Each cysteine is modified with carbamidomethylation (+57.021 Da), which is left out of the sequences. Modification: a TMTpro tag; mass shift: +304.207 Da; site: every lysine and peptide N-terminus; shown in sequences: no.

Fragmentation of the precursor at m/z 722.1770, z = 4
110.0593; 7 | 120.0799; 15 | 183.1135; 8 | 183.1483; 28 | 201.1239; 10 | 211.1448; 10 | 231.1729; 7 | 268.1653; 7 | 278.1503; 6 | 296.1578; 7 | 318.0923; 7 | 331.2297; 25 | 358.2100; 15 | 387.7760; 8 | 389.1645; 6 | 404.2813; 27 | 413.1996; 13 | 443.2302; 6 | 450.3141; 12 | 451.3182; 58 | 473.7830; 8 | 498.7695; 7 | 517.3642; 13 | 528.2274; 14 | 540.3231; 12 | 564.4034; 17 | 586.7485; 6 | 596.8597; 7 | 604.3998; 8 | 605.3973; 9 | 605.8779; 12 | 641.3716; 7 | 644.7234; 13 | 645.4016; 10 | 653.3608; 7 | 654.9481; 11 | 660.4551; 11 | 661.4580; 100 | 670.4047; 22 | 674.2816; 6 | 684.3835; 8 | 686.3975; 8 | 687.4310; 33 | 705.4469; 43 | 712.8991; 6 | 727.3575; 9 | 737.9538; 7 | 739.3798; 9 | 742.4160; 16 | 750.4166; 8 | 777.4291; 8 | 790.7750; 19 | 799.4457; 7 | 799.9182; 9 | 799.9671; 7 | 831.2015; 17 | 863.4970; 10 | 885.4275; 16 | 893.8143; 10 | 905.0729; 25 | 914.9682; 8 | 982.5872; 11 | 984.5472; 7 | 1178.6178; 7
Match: VISTPPTPIFPISDDVGAIPIK
Certainty: high
Not ruled out: n/a
Elemental formula: C123[13C]14H223N25[15N]4O37; Calculated mass: 2884.6811 Da; Precursor mass error: -0.8 ppm; Intensity explained: 54%; Observed mass: 2884.679 Da; Stretches of unproven order: P5-A18
Ion assignments:
110.0593; 7 "?" | 120.0799; 15 "immonium F" | 183.1135; 8 "internal IS-H2O" | 183.1483; 28 "internal PI-CO" | 201.1239; 10 "internal IS" | 211.1448; 10 "internal PI" | 231.1729; 7 "?" | 268.1653; 7 "?" | 278.1503; 6 "internal TPP-H2O" | 296.1578; 7 "internal TPP" | 318.0923; 7 "internal SDD" | 331.2297; 25 "y3++" | 358.2100; 15 "internal PIF" | 387.7760; 8 "y4++" | 389.1645; 6 "?" | 404.2813; 27 "b1" | 413.1996; 13 "internal PISD" | 443.2302; 6 "?" | 450.3141; 12 "?" | 451.3182; 58 "y1" | 473.7830; 8 "?" | 498.7695; 7 "?" | 517.3642; 13 "b2" | 528.2274; 14 "internal PISDD" | 540.3231; 12 "?" | 564.4034; 17 "y2" | 586.7485; 6 "?" | 596.8597; 7 "?" | 604.3998; 8 "b3" | 605.3973; 9 "?" | 605.8779; 12 "?" | 641.3716; 7 "?" | 644.7234; 13 "?" | 645.4016; 10 "?" | 653.3608; 7 "internal PPTPIF" | 654.9481; 11 "?" | 660.4551; 11 "?" | 661.4580; 100 "y3" | 670.4047; 22 "?" | 674.2816; 6 "?" | 684.3835; 8 "?" | 686.3975; 8 "?" | 687.4310; 33 "b4-H2O" | 705.4469; 43 "b4" | 712.8991; 6 "?" | 727.3575; 9 "?" | 737.9538; 7 "?" | 739.3798; 9 "?" | 742.4160; 16 "?" | 750.4166; 8 "?" | 777.4291; 8 "?" | 790.7750; 19 "?" | 799.4457; 7 "?" | 799.9182; 9 "?" | 799.9671; 7 "?" | 831.2015; 17 "?" | 863.4970; 10 "?" | 885.4275; 16 "?" | 893.8143; 10 "?" | 905.0729; 25 "?" | 914.9682; 8 "?" | 982.5872; 11 "b7-H2O" | 984.5472; 7 "?" | 1178.6178; 7 "?"

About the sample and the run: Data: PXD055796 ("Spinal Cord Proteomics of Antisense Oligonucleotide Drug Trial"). Sample organism: Homo sapiens. Sample conditions: run type: fraction series; material: spinal cord tissue; extract: high-pH reversed-phase peptide fraction; fraction: 23. Digestion was done with trypsin. Instrument: Orbitrap Astral (fragmentation by HCD).